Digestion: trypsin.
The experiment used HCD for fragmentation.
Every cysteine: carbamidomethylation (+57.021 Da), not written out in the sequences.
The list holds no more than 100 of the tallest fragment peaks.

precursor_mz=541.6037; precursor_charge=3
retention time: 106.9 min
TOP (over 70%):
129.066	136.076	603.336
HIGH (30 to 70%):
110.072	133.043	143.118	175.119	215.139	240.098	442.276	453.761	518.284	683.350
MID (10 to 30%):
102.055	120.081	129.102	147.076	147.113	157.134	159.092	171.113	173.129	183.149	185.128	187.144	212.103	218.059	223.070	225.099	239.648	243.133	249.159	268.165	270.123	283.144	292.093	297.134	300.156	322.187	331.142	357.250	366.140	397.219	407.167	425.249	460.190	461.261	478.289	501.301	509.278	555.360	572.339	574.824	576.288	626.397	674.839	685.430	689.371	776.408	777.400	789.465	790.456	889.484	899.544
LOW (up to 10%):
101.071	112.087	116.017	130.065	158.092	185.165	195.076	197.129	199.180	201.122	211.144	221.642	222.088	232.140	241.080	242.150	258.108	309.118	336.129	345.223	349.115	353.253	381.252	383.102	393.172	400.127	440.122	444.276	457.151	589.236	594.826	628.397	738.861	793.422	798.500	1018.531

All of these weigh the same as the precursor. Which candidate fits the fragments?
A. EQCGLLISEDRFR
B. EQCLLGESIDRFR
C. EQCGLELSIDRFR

C, namely EQCGLELSIDRFR. For the b and y ions, the match counts are 9 for A, 9 for B and 11 for C.

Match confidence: 99%
Ions assigned: imm Q (101.07); a1 (102.06); imm R-NH3 (112.09); imm F (120.08); imm C(cam) (133.04); y1-NH3 (158.09); y1 (175.12); y3++ (239.65); b2-H2O (240.10); b2-NH3 (241.08); b2 (258.11); internal GLE (300.16); y2 (322.19); internal CGL (331.14); y6++ (397.22); b3-H2O (400.13); y7++ (453.76); b4-H2O (457.15); y3-NH3 (461.26); y3 (478.29); y8-H2O++ (509.28); y8++ (518.28); y9++ (574.82); y4-NH3 (576.29); y10-NH3++ (594.83); y10++ (603.34); y11-NH3++ (674.84); y11++ (683.35); y5-NH3 (689.37); y12-NH3++ (738.86); y6-NH3 (776.41); y7-NH3 (889.48); y8-NH3 (1018.53)